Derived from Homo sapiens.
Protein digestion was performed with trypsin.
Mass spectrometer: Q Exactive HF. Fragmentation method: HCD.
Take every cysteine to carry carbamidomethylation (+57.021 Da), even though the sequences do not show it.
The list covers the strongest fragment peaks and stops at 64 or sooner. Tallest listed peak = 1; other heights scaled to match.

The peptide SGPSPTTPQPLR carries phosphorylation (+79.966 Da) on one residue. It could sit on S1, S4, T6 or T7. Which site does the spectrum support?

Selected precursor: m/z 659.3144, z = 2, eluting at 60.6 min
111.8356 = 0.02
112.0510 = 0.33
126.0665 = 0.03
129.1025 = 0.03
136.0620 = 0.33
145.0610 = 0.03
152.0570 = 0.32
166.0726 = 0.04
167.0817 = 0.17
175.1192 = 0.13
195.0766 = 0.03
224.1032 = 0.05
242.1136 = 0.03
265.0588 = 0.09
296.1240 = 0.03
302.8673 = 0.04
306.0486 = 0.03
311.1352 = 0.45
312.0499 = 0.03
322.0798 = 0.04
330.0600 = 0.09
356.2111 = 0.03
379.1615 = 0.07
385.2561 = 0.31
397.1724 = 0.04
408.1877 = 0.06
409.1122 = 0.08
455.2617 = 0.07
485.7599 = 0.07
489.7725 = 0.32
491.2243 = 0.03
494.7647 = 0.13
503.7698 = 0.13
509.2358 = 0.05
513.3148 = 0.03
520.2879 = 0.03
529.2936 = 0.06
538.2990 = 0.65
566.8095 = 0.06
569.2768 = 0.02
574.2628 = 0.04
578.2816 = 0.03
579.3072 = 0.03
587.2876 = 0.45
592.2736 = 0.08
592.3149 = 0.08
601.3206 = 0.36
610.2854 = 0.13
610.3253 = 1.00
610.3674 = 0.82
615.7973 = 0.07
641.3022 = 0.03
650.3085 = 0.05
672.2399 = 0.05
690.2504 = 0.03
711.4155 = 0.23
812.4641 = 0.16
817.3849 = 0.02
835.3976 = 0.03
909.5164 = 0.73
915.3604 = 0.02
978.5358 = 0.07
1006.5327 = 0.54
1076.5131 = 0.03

Localized to S4: SGPS(ph)PTTPQPLR. b4 at 409.1122, y7 at 812.4641 and y8 at 909.5164: consistent with S4, not with T6. Putting the modification on S4 matches b2 at 145.0610, y10 2+ at 587.2876 and y11 2+ at 615.7973; putting it on S1 does not. y6 at 711.4155, y7 at 812.4641 and y8 at 909.5164 can be explained by S4 but not by T7.

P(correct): 0.99
Annotation: 145.06 [b2], 175.12 [y1], 224.10 [b3-H2O], 242.11 [b3], 265.06 [PS(ph) internal], 311.14 [b4-H3PO4], 322.08 [GPS(ph) internal], 356.21 [y6 2+], 385.26 [y3], 408.19 [b5-H3PO4], 409.11 [b4], 455.26 [y8 2+], 489.77 [y9-H3PO4 2+], 509.24 [b6-H3PO4], 513.31 [y4], 538.30 [y10-H3PO4 2+], 566.81 [y11-H3PO4 2+], 578.28 [y10-H2O 2+], 587.29 [y10 2+], 610.29 [b7-H3PO4], 610.33 [p-H3PO4 2+], 610.37 [y5], 615.80 [y11 2+], 650.31 [p-H2O 2+], 690.25 [b7-H2O], 711.42 [y6], 812.46 [y7], 835.40 [b9-H3PO4], 909.52 [y8], 915.36 [b9-H2O], 978.54 [y9-H3PO4], 1076.51 [y9]